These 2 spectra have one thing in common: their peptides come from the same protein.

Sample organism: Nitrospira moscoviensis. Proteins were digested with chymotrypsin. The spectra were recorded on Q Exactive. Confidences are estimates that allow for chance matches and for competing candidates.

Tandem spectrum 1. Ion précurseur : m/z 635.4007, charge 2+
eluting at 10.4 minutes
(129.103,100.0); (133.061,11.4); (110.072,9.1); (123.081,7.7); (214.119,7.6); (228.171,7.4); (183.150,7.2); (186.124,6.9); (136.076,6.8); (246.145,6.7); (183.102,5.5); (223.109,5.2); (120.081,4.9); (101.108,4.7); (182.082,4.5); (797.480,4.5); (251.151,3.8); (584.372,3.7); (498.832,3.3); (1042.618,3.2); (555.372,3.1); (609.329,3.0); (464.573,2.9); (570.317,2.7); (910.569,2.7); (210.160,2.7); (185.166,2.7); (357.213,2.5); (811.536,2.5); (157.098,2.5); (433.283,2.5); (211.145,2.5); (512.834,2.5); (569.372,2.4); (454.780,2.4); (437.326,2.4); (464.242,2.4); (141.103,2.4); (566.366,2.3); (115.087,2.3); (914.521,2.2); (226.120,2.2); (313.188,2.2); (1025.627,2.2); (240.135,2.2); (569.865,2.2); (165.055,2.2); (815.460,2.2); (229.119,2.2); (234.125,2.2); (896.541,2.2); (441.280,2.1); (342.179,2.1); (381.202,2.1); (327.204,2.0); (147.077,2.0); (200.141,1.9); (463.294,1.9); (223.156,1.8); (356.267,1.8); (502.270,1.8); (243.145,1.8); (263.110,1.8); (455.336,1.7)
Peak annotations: 133.061: y1 +N | 246.145: y2 +L | 815.460: y7 | 914.521: y8 +V | 1042.618: y9 +K | 228.171: b2 +KV | 356.267: b3 +K | 455.336: b4 +V | 584.372: b5 +E | 811.536: b7 +KV | 463.294: b8++ +N | 512.834: b9++ +V | 569.372: b10++ +L | 229.119: y2-NH3 | 327.204: y3-H2O | 210.160: b2-H2O | 211.145: b2-NH3 | 437.326: b4-H2O | 566.366: b5-H2O | 454.780: b8-NH3++ | 101.108: a1 | 313.188: int(VNV) | 357.213: int(KVE) | 441.280: int(KVNV)
Putative peptide: KVKVEKVNVLN
Match probability: 99%

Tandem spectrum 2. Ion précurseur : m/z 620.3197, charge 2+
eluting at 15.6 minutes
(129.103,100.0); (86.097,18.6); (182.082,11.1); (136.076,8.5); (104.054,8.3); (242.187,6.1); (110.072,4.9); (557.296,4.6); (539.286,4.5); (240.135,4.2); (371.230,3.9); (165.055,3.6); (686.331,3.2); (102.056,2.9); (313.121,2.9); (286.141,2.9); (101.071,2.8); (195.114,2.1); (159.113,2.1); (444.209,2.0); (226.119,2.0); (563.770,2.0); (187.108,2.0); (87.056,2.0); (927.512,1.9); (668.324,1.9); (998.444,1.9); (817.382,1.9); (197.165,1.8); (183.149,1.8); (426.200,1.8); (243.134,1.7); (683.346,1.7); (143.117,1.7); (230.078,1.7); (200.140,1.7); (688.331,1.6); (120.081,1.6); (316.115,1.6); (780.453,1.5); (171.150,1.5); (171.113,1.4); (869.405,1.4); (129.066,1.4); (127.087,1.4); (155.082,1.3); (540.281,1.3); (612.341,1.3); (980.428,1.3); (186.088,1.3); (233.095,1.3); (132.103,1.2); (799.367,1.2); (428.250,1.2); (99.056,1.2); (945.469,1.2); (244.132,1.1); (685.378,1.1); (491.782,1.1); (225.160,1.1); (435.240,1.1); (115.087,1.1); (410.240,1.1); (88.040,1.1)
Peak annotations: 182.082: y1 +Y | 313.121: y2 +M | 683.346: y5 +KLE | 869.405: y7 +GE | 998.444: y8 +E | 563.770: y9++ +K | 242.187: b2 +LK | 371.230: b3 +E | 428.250: b4 +G | 557.296: b5 +E | 685.378: b6 +K | 927.512: b8 +LE | 426.200: y7-H2O++ | 980.428: y8-H2O | 225.160: b2-NH3 | 410.240: b4-H2O | 539.286: b5-H2O | 780.453: b7-H2O | 316.115: int(EGE) | 444.209: int(KEGE) | 86.097: L/I immonium | 102.056: E immonium | 104.054: M immonium | 136.076: Y immonium
Putative peptide: LKEGEKLEMY
Match probability: 99%

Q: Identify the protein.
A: Large ribosomal subunit protein uL23 (rplW, A0A0K2G9I7).

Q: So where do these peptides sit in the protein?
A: KVKVEKVNVLN (50-60), LKEGEKLEMY (85-94).

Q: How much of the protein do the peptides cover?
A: Coverage 22% (21/97 residues).